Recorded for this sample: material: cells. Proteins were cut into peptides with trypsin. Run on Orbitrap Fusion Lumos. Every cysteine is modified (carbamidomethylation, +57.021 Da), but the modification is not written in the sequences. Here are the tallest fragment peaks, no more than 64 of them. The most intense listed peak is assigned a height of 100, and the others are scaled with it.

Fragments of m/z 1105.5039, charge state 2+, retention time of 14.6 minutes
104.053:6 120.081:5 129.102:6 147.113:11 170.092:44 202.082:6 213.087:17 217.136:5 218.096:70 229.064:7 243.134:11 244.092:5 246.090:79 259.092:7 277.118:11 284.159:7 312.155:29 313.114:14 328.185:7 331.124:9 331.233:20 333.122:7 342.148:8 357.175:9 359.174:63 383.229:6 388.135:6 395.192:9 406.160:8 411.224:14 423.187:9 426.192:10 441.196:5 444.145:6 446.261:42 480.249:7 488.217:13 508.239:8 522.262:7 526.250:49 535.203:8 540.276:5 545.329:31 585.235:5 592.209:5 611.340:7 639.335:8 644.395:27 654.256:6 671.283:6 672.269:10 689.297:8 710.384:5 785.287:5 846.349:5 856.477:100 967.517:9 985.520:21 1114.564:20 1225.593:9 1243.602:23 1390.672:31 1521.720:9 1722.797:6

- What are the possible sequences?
  NMIENSMFEEEPDVVDLAK [high, 99%]

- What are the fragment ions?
  104.05 is imm M, 120.08 is imm F, 129.10 is y1-H2O, 147.11 is y1, 202.08 is internal-NS, 213.09 is internal-PD, 218.10 is a2, 229.06 is b2-NH3, 243.13 is internal-IE, 244.09 is internal-EN, 246.09 is b2, 259.09 is internal-EE, 277.12 is internal-FE, 312.16 is internal-PDV, 313.11 is internal-ENS-H2O, 328.19 is internal-VDL, 331.12 is internal-ENS, 331.23 is y3, 333.12 is internal-NSM, 342.15 is b3-NH3, 357.18 is internal-IEN, 359.17 is b3, 388.14 is internal-EEE, 406.16 is internal-FEE, 411.22 is internal-PDVV, 441.20 is internal-EPDV, 446.26 is y4, 488.22 is b4, 526.25 is internal-PDVVD, 535.20 is internal-FEEE, 545.33 is y5, 585.24 is b5-NH3, 639.34 is internal-PDVVDL, 644.40 is y6, 671.28 is b6-H2O, 672.27 is b6-NH3, 689.30 is b6, 856.48 is y8, 967.52 is y9-H2O, 985.52 is y9, 1114.56 is y10, 1225.59 is y11-H2O, 1243.60 is y11, 1390.67 is y12, 1521.72 is y13, 1722.80 is y15

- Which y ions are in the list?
  y1, y3, y4, y5, y6, y8, y9, y10, y11, y12, y13 and y15.

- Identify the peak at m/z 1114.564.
  m/z: 1114.564 | Ion: y10 | Description: the last 10 residues (EEPDVVDLAK), charge 1+